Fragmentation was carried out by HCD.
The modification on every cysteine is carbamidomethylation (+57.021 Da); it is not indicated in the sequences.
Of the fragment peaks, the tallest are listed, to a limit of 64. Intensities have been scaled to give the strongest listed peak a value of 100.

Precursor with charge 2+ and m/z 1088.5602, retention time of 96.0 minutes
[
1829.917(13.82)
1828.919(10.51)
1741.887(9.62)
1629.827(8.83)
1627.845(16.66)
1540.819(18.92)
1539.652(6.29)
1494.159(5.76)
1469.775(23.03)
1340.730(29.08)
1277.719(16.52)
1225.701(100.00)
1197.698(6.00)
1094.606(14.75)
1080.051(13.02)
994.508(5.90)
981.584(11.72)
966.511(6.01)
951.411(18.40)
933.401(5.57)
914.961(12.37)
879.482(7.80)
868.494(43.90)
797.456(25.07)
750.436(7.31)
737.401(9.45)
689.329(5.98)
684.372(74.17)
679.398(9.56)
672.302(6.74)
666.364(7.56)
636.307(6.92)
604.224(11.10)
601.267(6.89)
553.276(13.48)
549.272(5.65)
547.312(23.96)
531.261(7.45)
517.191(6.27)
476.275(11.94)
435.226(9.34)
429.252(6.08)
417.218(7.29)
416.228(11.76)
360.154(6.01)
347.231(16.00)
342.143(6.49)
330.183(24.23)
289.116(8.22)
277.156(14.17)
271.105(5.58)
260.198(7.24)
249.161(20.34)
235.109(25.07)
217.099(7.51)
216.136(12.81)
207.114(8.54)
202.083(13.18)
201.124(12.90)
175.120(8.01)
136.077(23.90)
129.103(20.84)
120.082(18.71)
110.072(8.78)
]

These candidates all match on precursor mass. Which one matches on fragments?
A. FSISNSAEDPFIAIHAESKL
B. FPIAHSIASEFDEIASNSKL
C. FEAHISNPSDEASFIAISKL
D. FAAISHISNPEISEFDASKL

Chosen: A (FSISNSAEDPFIAIHAESKL). b and y ions that find a matching peak: 21 for A, 3 for B, 4 for C and 2 for D.

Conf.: 0.99
Fragment ions: [(260.20, "y2"), (347.23, "y3"), (476.28, "y4"), (547.31, "y5"), (684.37, "y6"), (797.46, "y7"), (868.49, "y8"), (981.58, "y9"), (1225.70, "y11"), (1340.73, "y12"), (1469.78, "y13"), (1540.82, "y14"), (1627.85, "y15"), (1741.89, "y16"), (1828.92, "y17"), (914.96, "y17(2+)"), (235.11, "b2"), (435.23, "b4"), (549.27, "b5"), (636.31, "b6"), (951.41, "b9"), (666.36, "y6-H2O"), (217.10, "b2-H2O"), (330.18, "b3-H2O"), (417.22, "b4-H2O"), (531.26, "b5-H2O"), (689.33, "b7-H2O"), (933.40, "b9-H2O"), (207.11, "a2"), (1080.05, "p-NH3(2+)"), (201.12, "int SI"), (202.08, "int SN"), (216.14, "int SK"), (271.11, "int SNS-H2O"), (289.12, "int SNS"), (360.15, "int SNSA"), (429.25, "int PFIA"), (679.40, "int PFIAIH"), (110.07, "Imm-H"), (120.08, "Imm-F"), (1829.92, "y17 iso1")]